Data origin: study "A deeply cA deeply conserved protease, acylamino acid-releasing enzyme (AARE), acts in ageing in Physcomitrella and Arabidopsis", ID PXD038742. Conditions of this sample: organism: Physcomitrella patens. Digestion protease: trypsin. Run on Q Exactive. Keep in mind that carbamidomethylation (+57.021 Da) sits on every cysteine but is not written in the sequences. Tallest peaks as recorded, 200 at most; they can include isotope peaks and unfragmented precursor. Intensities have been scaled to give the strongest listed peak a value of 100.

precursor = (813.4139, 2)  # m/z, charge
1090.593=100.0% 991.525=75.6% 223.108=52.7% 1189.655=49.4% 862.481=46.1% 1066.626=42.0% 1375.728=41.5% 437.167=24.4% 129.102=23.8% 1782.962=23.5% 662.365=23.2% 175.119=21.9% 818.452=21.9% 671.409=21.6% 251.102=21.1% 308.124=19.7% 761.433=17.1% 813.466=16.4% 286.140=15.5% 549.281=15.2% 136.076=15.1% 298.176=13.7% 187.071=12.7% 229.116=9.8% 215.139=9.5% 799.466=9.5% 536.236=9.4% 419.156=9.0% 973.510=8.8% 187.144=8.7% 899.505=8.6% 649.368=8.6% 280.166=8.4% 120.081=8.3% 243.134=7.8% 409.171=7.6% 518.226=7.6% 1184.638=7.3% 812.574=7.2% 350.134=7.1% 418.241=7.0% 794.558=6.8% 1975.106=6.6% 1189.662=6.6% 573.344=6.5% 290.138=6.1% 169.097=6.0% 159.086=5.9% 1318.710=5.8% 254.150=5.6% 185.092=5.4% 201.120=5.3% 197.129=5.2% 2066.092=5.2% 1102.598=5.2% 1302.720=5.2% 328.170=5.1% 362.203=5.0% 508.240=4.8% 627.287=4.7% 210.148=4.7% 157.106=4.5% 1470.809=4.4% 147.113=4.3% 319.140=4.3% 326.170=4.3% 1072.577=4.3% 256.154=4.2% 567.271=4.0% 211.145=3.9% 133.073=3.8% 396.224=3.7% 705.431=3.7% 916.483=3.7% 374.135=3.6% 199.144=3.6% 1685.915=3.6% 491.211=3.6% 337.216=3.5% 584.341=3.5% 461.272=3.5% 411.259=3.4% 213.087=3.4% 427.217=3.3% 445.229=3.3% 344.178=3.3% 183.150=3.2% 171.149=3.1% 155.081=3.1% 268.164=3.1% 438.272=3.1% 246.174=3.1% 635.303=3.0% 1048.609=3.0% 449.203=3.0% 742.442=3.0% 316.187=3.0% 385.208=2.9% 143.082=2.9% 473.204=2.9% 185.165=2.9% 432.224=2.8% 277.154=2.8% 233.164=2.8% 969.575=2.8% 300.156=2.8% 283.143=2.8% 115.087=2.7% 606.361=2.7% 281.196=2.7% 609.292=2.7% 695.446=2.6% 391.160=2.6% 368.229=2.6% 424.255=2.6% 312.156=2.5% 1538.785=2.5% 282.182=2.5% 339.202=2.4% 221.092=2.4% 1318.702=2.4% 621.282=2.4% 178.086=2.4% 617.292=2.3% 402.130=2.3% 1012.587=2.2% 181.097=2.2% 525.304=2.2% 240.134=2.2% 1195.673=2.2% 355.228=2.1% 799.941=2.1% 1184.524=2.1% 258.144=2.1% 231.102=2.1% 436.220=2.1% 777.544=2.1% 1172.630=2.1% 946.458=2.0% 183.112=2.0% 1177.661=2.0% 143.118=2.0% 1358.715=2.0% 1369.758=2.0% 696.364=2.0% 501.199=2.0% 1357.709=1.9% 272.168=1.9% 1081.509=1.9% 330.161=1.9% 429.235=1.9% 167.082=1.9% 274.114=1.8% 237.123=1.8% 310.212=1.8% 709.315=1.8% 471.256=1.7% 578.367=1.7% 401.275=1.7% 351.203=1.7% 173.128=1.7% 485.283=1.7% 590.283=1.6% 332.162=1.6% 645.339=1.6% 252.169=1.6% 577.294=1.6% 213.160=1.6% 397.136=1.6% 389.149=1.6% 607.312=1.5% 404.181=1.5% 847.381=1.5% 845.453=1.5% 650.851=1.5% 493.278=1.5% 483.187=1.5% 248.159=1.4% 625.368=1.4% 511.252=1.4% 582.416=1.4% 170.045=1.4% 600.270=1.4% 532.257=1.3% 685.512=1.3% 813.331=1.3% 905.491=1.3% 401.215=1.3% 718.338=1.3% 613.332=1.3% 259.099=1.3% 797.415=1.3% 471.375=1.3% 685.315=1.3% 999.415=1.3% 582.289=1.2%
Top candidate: SYGEVVETVIMKDR (0.99)
Modifications: none; Elemental formula: C70H116N18O24S; Monoisotopic mass: 1624.8131 Da; Error: +0.1 ppm; Cleavages seen: 12 of 13
Identified fragments: y9 at 1090.593, y8 at 991.525, a2 at 223.108, y7 at 862.481, y12 at 1375.728, b4 at 437.167, y5 at 662.365, y1 at 175.119, b2 at 251.102, b3 at 308.124, y6 at 761.433, int GEV at 286.140, y4 at 549.281, imm. Y at 136.076, int GE at 187.071, int EV at 229.116, b5 at 536.236, b4-H2O at 419.156, y8-H2O at 973.510, a4 at 409.171, b5-H2O at 518.226, int YGE at 350.134, y3 at 418.241, y10 at 1189.662, y11 at 1318.710, a5 at 508.240, y9-H2O at 1072.577, int VV at 199.144, int VV-CO at 171.149, b6 at 635.303, int YGEV at 449.203, int GEVV at 385.208, int VI-CO at 185.165, y13 at 1538.785, int YG at 221.092, b6-H2O at 617.292, y10-NH3 at 1172.630, b9-H2O at 946.458, y12-H2O isotope at 1358.715, y12-H2O at 1357.709, int VVET at 429.235, y5-NH3 at 645.339, int VI at 213.160, a6 at 607.312, b8-H2O at 847.381, y7-NH3 at 845.453, y11-H2O 2+ at 650.851, y4-NH3 at 532.257, y3-NH3 at 401.215